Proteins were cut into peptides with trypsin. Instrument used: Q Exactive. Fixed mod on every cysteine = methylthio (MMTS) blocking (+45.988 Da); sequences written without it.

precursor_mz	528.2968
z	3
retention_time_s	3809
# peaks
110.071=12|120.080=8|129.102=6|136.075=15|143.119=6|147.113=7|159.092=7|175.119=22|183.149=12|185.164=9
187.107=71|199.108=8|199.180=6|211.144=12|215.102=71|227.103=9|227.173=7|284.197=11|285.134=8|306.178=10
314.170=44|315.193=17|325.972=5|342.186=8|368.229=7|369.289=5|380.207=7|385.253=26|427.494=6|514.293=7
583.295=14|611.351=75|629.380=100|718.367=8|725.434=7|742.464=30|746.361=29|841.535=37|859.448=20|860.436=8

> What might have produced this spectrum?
{"HFLGGAYIIPEPIR": 0.99}

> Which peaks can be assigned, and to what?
{"110.071": "imm. H", "120.080": "imm. F", "136.075": "imm. Y", "175.119": "y(1)", "285.134": "b(2)", "306.178": "y(5)++", "368.229": "y(3)-NH3", "380.207": "b(3)-H2O", "385.253": "y(3)", "514.293": "y(4)", "583.295": "b(6)", "611.351": "y(5)", "718.367": "a(7)", "746.361": "b(7)", "859.448": "b(8)"}

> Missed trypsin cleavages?
Zero missed sites.

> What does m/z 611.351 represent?
m/z 611.351 is labelled y(5), which refers to the last 5 residues (PEPIR), charge 1+.

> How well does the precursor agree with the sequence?
Referenced to the computed m/z of 528.2962, the error is +1.2 ppm.